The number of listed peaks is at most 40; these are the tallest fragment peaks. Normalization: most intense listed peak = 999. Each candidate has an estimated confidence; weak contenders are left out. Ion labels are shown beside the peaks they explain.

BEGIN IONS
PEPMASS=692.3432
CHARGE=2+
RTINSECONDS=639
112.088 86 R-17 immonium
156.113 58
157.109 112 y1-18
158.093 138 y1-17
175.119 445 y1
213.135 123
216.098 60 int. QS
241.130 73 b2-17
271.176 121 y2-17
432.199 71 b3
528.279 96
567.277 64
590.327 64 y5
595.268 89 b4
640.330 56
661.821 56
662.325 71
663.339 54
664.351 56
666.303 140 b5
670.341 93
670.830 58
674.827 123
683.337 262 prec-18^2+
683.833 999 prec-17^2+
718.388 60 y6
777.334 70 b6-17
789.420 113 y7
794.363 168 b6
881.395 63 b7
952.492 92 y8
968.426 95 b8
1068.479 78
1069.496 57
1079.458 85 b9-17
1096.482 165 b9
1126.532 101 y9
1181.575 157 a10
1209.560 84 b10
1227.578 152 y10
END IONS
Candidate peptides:
* RTC[Propionamide]YAQSSQIR, probability 90%
Modifications: propionamide on C3
Explained intensity: 80%
Observed mass: 1382.672 Da
Order not fixed by the main ion series: none

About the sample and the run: Sample species: Arabidopsis thaliana. Sample details: material: seedlings, 3 days old; strain: Col-0; genotype: pACTIN2::FLAG-eL18y transgenic; extract: anti-FLAG immunoprecipitate; method: in-gel digest, nanoLC-MS/MS Q Exactive. The peptides result from digestion with trypsin. For these spectra the fragmentation method was HCD.